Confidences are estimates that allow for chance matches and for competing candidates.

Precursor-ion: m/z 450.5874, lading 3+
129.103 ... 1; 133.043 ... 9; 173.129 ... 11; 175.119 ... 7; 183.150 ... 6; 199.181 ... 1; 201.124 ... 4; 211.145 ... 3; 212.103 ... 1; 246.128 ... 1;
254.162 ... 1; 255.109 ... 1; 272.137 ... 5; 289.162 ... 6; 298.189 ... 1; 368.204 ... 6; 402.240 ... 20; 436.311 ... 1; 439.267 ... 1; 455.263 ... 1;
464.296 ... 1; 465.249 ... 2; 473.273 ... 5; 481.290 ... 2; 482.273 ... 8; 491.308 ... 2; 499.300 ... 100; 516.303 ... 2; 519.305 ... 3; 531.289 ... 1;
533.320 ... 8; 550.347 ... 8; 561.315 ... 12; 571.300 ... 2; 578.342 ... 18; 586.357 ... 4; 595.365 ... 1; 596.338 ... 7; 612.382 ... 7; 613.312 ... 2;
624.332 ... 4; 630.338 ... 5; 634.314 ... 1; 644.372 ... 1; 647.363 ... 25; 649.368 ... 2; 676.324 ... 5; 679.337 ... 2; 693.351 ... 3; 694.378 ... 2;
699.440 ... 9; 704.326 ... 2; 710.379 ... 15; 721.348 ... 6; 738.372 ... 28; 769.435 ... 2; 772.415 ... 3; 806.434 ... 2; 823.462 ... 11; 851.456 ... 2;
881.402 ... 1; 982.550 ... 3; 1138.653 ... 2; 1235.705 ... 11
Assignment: NPRPIC[Carbamidomethyl]IPINR (prob. 99%)
Modified residues: carbamidomethylation on C6
Chemical formula: C58H100N20O15S
Mass error: +0.4 ppm
Matched intensity: 66%
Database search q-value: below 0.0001
Protein match: DUF4773 domain-containing protein (g.30319, A0A1B6H059)
Observed mass: 1348.740 Da
Residues the ladder does not order: P4-I5, P8-I9
Peak identities:
175.119 y_1
289.162 y_2
499.300 y_4
612.382 y_5
772.415 y_6
982.550 y_8
1138.653 y_9
1235.705 y_10
212.103 b_2
368.204 b_3
578.342 b_5
738.372 b_6
851.456 b_7
272.137 y_2-NH3
481.290 y_4-H2O
482.273 y_4-NH3
561.315 b_5-NH3
721.348 b_6-NH3
550.347 a_5
710.379 a_6
823.462 a_7
183.150 internal PI-CO
211.145 internal PI
254.162 internal PR
464.296 internal PRPI
624.332 internal PRPIC[Carbamidomethyl]
133.043 imm. C(cam)

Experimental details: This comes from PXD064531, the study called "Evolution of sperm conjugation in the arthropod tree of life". Conditions of this sample: organism: Cuerna striata; material: spermatostyles (pooled from several males); extract: SDS-PAGE gel slice, in-gel tryptic digest; fraction: gel slice 2. Proteins were subjected to digestion with trypsin. Tandem mass spectra were obtained on Orbitrap Fusion Lumos.